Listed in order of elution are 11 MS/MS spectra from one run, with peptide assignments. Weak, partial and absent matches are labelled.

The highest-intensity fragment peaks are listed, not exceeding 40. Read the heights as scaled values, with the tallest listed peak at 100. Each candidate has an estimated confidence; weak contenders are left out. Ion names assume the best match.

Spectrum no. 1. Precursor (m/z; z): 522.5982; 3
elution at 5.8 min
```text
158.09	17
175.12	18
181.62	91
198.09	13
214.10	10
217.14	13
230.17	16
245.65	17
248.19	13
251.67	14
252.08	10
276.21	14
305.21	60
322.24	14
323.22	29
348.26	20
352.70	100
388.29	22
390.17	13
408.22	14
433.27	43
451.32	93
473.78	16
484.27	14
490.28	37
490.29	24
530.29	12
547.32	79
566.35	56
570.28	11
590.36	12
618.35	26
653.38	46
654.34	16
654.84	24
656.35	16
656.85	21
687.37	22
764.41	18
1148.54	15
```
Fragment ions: 305.21: intact tag, 433.27: b1, 451.32: y1, 490.29: b2, 530.29: b3-NH3, 547.32: b3, 566.35: y2, 590.36: a4, 618.35: b4, 653.38: y3, 687.37: b5-H3PO4, 764.41: y4-NH3
Shortlist:
1) (tmtpro)-QGGAS(ph)QSDK(tmtpro) [0.99]
Measured neutral mass: 1564.773 Da; Residues the ladder does not order: S5-Q6

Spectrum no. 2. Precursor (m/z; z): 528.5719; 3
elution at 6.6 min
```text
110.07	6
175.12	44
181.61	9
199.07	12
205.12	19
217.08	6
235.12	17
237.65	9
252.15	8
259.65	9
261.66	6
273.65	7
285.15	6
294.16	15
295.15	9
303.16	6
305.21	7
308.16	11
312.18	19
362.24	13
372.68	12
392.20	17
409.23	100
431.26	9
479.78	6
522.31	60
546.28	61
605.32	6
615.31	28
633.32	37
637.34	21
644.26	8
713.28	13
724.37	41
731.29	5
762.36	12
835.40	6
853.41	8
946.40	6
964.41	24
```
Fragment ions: 110.07: immonium H, 175.12: y1, 199.07: int(SE-H2O), 205.12: y3++, 217.08: int(SE), 235.12: int(PH), 261.66: y4++, 295.15: y2-NH3, 305.21: intact tag, 312.18: y2, 362.24: b1, 392.20: y3-NH3, 409.23: y3, 431.26: b2-H3PO4, 522.31: y4, 546.28: b3-H3PO4, 633.32: b4-H3PO4, 637.34: y5, 644.26: b3, 713.28: b4-H2O, 724.37: y6, 731.29: b4, 762.36: b5-H3PO4, 835.40: y7-H2O, 853.41: y7, 964.41: b7-H3PO4
Shortlist:
1) (tmtpro)-GS(ph)DSESDLPHR [0.99]
Measured neutral mass: 1582.694 Da; Residues the ladder does not order: S2-D3

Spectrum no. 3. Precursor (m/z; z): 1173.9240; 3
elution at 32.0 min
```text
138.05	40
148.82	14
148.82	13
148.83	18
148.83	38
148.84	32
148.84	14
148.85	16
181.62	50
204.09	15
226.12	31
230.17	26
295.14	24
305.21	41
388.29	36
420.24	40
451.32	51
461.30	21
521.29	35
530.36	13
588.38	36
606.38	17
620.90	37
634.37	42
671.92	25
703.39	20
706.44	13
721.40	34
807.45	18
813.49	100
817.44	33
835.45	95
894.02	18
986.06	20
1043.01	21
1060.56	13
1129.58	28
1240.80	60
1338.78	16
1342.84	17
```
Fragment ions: 226.12: int(PQ), 305.21: intact tag, 420.24: b1, 451.32: y1, 521.29: b2, 530.36: int(PK(tmtpro)), 588.38: y2, 606.38: a3, 634.37: b3, 671.92: y6++, 703.39: b4-H2O, 706.44: y7-H3PO4++, 721.40: b4, 807.45: a5, 813.49: y4, 817.44: b5-H2O, 835.45: b5, 1060.56: b7, 1129.58: b8-H3PO4, 1342.84: y6
Shortlist:
1) (tmtpro)-DTLSNPQS(ph)PQPSPYNS(ph)PK(tmtpro)PQHK(tmtpro) [0.80]
2) (tmtpro)-DTLSNPQSPQPS(ph)PYNS(ph)PK(tmtpro)PQHK(tmtpro) [0.10]
Same sequence; the site is what is uncertain.
Measured neutral mass: 3518.750 Da

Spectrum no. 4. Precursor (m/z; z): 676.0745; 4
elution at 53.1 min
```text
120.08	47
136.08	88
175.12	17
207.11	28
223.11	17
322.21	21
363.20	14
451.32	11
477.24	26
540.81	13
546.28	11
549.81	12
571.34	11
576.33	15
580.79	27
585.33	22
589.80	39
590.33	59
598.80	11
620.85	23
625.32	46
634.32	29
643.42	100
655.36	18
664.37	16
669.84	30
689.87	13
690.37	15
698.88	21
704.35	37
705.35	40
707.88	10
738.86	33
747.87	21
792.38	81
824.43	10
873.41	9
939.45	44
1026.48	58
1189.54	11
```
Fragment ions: 120.08: immonium F, 136.08: immonium Y, 175.12: y1, 322.21: b3-H3PO4++, 363.20: y3, 477.24: y4, 546.28: b7-H2O++, 549.81: b8-H3PO4++, 585.33: b9-H3PO4++, 589.80: b8-H2O++, 590.33: y5, 598.80: b8++, 620.85: b10-H3PO4++, 625.32: b9-H2O++, 634.32: b9++, 643.42: b3-H3PO4, 664.37: b11-H3PO4++, 669.84: b10++, 704.35: b11-H2O++, 705.35: y6, 707.88: b12-H3PO4++, 747.87: b12-H2O++, 792.38: y7, 873.41: b14-NH3++, 939.45: y8, 1026.48: y9, 1189.54: y10
Shortlist:
1) (tmtpro)-RLS(ph)PPSSSAASSYSFSDLNSTR [0.98]
Measured neutral mass: 2700.269 Da; Residues the ladder does not order: R1-S8, S20-T21

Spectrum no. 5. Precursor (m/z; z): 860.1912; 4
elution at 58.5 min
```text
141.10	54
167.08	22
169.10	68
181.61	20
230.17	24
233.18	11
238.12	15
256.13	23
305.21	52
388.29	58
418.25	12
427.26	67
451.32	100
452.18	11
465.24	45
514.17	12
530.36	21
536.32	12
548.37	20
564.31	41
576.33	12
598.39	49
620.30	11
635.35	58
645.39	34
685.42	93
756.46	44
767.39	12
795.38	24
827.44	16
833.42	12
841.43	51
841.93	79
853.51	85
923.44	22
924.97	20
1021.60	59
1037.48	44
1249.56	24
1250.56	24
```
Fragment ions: 141.10: int(PA-CO), 169.10: int(PA), 238.12: int(PAS-H2O), 256.13: int(PAS), 305.21: intact tag, 418.25: y5-H2O++, 427.26: y5++, 451.32: y1, 465.24: b1, 530.36: int(K(tmtpro)P), 536.32: a2, 564.31: b2, 598.39: y2, 635.35: b3, 645.39: int(PDK(tmtpro)), 685.42: y3, 756.46: y4, 767.39: a4, 795.38: b4, 841.43: b9++, 841.93: b9++ 13C, 853.51: y5, 923.44: b5, 1021.60: y7, 1037.48: b6, 1249.56: b8, 1250.56: b8 13C
Shortlist:
1) (tmtpro)-C(cam)VAC(cam)QNPDK(tmtpro)PS(ph)PSTSVPAPASFK(tmtpro) [0.55]
2) (tmtpro)-C(cam)VAC(cam)QNPDK(tmtpro)PSPS(ph)TSVPAPASFK(tmtpro) [0.15]
3) (tmtpro)-C(cam)VAC(cam)QNPDK(tmtpro)PSPSTS(ph)VPAPASFK(tmtpro) [0.15]
4) (tmtpro)-C(cam)VAC(cam)QNPDK(tmtpro)PSPST(ph)SVPAPASFK(tmtpro) [0.10]
Same sequence; the site is what is uncertain.
Measured neutral mass: 3436.736 Da

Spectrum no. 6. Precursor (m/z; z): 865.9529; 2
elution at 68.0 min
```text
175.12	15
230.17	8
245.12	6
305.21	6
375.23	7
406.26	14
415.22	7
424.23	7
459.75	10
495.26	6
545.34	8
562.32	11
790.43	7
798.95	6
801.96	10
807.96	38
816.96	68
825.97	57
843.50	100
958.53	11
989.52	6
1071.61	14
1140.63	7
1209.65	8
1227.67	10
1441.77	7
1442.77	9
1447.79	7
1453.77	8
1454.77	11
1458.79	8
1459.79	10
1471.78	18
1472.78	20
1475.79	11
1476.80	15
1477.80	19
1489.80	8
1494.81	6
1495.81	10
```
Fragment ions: 175.12: y1, 245.12: y2-NH3, 305.21: intact tag, 375.23: y3, 406.26: b1, 545.34: y5, 562.32: b3-H3PO4, 790.43: b5-H3PO4, 816.96: parent-H3PO4++, 843.50: y9, 958.53: y10, 989.52: b8-H3PO4, 1071.61: y11, 1140.63: y12-H3PO4, 1227.67: y13-H3PO4
Shortlist:
1) (tmtpro)-TSS(ph)LDGAAVAVLSR [0.85]
2) (tmtpro)-TS(ph)SLDGAAVAVLSR [0.10]
Same sequence; the site is what is uncertain.
Measured neutral mass: 1729.891 Da; Residues the ladder does not order: S2-S3, G6-V9, A10-V11, L12-S13

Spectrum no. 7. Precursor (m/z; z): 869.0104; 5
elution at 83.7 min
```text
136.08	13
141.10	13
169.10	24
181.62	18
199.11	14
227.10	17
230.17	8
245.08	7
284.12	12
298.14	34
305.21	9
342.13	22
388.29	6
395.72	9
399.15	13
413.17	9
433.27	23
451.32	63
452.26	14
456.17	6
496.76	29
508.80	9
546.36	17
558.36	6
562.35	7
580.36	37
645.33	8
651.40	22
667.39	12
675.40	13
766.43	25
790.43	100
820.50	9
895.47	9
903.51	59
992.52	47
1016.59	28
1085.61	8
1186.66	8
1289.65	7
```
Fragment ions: 136.08: immonium Y, 141.10: int(PA-CO), 169.10: int(PA), 199.11: int(EP-CO), 227.10: int(EP), 245.08: int(ED), 284.12: int(PGE), 298.14: int(EPA), 305.21: intact tag, 342.13: int(PED), 399.15: int(PGED), 413.17: int(PEDA), 433.27: b1, 451.32: y1, 456.17: int(PGEDG), 496.76: y6++, 546.36: b2, 562.35: y2-H2O, 580.36: y2, 645.33: y9++, 651.40: y3, 675.40: b3, 766.43: y4, 790.43: b4, 895.47: y5, 903.51: b5, 992.52: y6, 1016.59: b6, 1085.61: b7-H2O, 1186.66: b8-H2O, 1289.65: y9
Shortlist:
1) (tmtpro)-QLEDILSTYC(cam)VDNNQGGPGEDGAQGEPAEPEDAEK(tmtpro) [0.90]
Measured neutral mass: 4340.016 Da; Residues the ladder does not order: S7-E26, P27-E29

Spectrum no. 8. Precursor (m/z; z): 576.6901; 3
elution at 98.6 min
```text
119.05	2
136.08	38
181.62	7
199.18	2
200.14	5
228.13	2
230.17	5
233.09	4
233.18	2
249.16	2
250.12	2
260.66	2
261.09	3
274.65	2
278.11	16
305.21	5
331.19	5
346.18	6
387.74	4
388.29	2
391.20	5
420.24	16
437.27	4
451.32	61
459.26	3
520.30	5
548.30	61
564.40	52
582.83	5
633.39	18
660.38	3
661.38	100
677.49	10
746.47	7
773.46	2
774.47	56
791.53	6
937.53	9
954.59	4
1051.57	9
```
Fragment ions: 136.08: immonium Y, 200.14: int(NL-CO), 228.13: int(NL), 250.12: int(YN-CO), 278.11: int(YN), 305.21: intact tag, 391.20: int(IYN), 420.24: b1, 451.32: y1, 520.30: a2, 548.30: b2, 564.40: y2, 633.39: a3, 661.38: b3, 677.49: y3, 746.47: a4, 774.47: b4, 791.53: y4, 937.53: b5, 954.59: y5, 1051.57: b6
Shortlist:
1) (tmtpro)-DQLIYNLLK(tmtpro) [0.99]
Measured neutral mass: 1727.048 Da; Residues the ladder does not order: none

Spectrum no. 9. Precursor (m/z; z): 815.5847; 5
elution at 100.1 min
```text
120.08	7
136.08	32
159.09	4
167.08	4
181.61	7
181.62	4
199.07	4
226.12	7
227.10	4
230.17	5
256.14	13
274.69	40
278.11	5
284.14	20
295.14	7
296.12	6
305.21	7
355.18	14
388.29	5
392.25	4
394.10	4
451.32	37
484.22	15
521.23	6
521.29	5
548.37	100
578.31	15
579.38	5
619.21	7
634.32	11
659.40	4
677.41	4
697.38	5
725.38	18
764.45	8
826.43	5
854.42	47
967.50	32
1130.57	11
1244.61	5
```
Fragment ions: 120.08: immonium F, 136.08: immonium Y, 159.09: immonium W, 226.12: int(PQ), 227.10: int(PE), 256.14: int(PW-CO), 274.69: y2++, 278.11: int(YN), 284.14: int(PW), 305.21: intact tag, 355.18: int(PWA), 392.25: b1, 394.10: int(S(ph)PE), 451.32: y1, 484.22: int(PWAE), 521.29: b2, 548.37: y2, 578.31: b3, 659.40: y3-H2O, 677.41: y3, 697.38: a4, 725.38: b4, 764.45: y4, 826.43: a5, 854.42: b5, 967.50: b6, 1130.57: b7, 1244.61: b8
Shortlist:
1) (tmtpro)-SEGFELYNNSTQNGS(ph)PESPQLPWAEYSEPK(tmtpro) [0.35]
2) (tmtpro)-SEGFELYNNSTQNGSPES(ph)PQLPWAEYSEPK(tmtpro) [0.30]
3) (tmtpro)-SEGFELYNNS(ph)TQNGSPESPQLPWAEYSEPK(tmtpro) [0.10]
4) (tmtpro)-SEGFELYNNSTQNGSPESPQLPWAEY(ph)SEPK(tmtpro) [0.05]
Same sequence; the site is what is uncertain.
Measured neutral mass: 4072.887 Da

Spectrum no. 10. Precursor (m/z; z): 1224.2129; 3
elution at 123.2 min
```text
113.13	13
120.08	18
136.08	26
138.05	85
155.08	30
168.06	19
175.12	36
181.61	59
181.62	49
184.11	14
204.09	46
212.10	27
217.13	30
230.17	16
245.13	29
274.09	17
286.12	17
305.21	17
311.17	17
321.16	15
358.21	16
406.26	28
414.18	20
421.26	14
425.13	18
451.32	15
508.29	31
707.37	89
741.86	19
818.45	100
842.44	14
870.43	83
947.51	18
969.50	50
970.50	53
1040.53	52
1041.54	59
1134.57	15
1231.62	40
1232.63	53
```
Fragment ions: 120.08: immonium F, 136.08: immonium Y, 155.08: int(PG), 175.12: y1, 184.11: int(PN-CO), 212.10: int(PN), 217.13: int(PF-CO), 245.13: int(PF), 286.12: int(PGM), 305.21: intact tag, 311.17: int(PNV), 358.21: int(PFL), 406.26: b1, 414.18: int(PGMQ), 421.26: y3, 508.29: y4, 707.37: b3, 818.45: y7, 842.44: a4, 870.43: b4, 969.50: b5, 970.50: b5 13C, 1040.53: b6, 1041.54: b6 13C, 1134.57: y10, 1231.62: y11, 1232.63: y11 13C
Shortlist:
1) (tmtpro)-TWDYVAPFLES(ph)EDEEDEPGMQPNVSFVR [0.90]
Measured neutral mass: 3669.617 Da; Residues the ladder does not order: W2-D3, P7-E17, G19-Q21, P22-V24, F26-V27

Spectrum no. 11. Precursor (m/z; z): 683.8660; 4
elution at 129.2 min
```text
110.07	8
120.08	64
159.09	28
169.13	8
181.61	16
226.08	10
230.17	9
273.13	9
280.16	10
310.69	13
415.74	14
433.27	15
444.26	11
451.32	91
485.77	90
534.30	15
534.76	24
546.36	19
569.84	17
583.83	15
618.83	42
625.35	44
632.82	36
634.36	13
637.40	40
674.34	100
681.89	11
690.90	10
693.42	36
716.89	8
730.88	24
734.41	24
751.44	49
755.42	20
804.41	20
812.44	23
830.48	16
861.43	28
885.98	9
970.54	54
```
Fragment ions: 110.07: immonium H, 120.08: immonium F, 159.09: immonium W, 310.69: y2-NH3++, 415.74: b4++, 433.27: b1, 444.26: b5++, 451.32: y1, 485.77: b6-H3PO4++, 534.30: b7-H3PO4++, 534.76: b6++, 546.36: b2, 583.83: b8-H3PO4++, 632.82: b8++, 634.36: b9-H3PO4++, 637.40: y2, 674.34: b9-H2O++, 690.90: b10-H3PO4++, 693.42: b3, 730.88: b10-H2O++, 734.41: y3-NH3, 751.44: y3, 755.42: b11-H3PO4++, 804.41: b11++, 812.44: b12-H3PO4++, 830.48: b4, 861.43: b12++, 885.98: b13-H3PO4++, 970.54: b6-H3PO4
Shortlist:
1) (tmtpro)-QLFHGT(ph)PVTIENFLNWK(tmtpro) [0.99]
Measured neutral mass: 2731.435 Da; Residues the ladder does not order: P7-V8, T9-E11, F13-L14

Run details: The origin of the sample is Homo sapiens. Urea lysis, reduction/alkylation, LysC/trypsin digestion, TMT16 labelling, pooling, Fe-NTA phosphopeptide enrichment, StageTip desalting; hrMS2 on Orbitrap Eclipse (flow-through fractionated by basic reverse phase for RTS-SPS-MS3). The sample: strain: RPE1; material: cells; tmt mix: wild type and Cdh1 mutant, barasertib and untreated. The proteins were cleaved with trypsin. Instrument and fragmentation method: Orbitrap Eclipse, HCD.